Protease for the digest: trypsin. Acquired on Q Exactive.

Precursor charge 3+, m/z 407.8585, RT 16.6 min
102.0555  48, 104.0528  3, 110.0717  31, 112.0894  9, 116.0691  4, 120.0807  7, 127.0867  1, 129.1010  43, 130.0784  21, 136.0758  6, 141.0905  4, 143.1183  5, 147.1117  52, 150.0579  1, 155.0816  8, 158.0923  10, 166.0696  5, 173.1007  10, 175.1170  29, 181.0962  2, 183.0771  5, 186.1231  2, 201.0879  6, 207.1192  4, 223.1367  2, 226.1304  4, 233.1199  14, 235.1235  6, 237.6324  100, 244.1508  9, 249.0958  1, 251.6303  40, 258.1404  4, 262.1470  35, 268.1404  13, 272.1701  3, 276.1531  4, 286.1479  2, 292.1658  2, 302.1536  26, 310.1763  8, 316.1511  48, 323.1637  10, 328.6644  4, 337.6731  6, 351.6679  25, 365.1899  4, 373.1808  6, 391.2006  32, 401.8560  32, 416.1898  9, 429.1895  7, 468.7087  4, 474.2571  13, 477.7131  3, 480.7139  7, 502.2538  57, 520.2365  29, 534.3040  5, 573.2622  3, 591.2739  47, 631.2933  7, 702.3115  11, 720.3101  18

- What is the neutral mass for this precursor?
  1220.554 Da. Working: subtract the proton mass 1.00728 from the m/z, then multiply by 3.

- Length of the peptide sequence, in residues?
  The peptide is 10 residues long.

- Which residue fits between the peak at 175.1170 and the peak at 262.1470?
  Gap of 87.0300 observed, consistent with residue mass 87.0320 for serine (S).

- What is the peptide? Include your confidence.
  [Gln->pyro-Glu]-QRPHEAEESR
Match probability: 0.99
Could also be: -

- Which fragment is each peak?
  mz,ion
502.2538,b4
102.0555,imm(E)
316.1511,b5++
591.2739,y5
251.6303,b4++
262.1470,y2
401.8560,precursor-H2O+++
391.2006,y3
110.0717,imm(H)
520.2365,y4
175.1170,y1
351.6679,b6++
720.3101,y6
474.2571,a4
268.1404,b2
702.3115,y6-H2O
158.0923,y1-NH3
416.1898,b7++
480.7139,b8++
429.1895,y7++
631.2933,b5
201.0879,internal EA
373.1808,y3-H2O
183.0771,internal EA-H2O
468.7087,y8-H2O++
365.1899,b3
477.7131,y8++
573.2622,y5-H2O

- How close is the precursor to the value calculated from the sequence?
  With a calculated m/z of 407.8584, the error comes to +0.2 ppm.